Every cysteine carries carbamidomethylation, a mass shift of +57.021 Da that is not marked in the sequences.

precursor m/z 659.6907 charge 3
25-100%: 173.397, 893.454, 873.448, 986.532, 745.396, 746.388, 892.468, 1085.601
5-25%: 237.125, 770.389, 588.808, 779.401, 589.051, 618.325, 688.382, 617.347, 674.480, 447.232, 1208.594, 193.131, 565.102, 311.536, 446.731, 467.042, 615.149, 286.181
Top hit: KWTATAVDLVFGANSQLR
Conf.: 0.90
Modifications: none
Molecular formula: C89H141N25O26
Share of listed intensity explained: 58%
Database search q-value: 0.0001
Protein's organism: Ferrimicrobium acidiphilum
Stretches of unproven order: K1-D8, N14-R18
Matched peaks: {"446.73": "y8(2+)", "447.23": "y8(2+) iso1", "617.35": "y5", "688.38": "y6", "745.40": "y7", "873.45": "b8", "892.47": "y8", "893.45": "b17-17(2+)", "986.53": "b9", "1085.60": "b10"}

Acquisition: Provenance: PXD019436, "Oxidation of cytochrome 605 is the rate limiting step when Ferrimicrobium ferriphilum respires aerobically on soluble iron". The sample was sourced from Ferrimicrobium acidiphilum DSM 19497. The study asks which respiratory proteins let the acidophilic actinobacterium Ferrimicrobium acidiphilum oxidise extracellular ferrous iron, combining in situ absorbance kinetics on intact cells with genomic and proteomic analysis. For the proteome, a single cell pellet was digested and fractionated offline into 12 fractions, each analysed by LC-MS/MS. The sample: run type: fraction series; strain: DSM 19497; material: cells; fraction: basic reverse phase fraction 05. Proteins were subjected to digestion with trypsin. Which instrument and fragmentation? Orbitrap Fusion and HCD.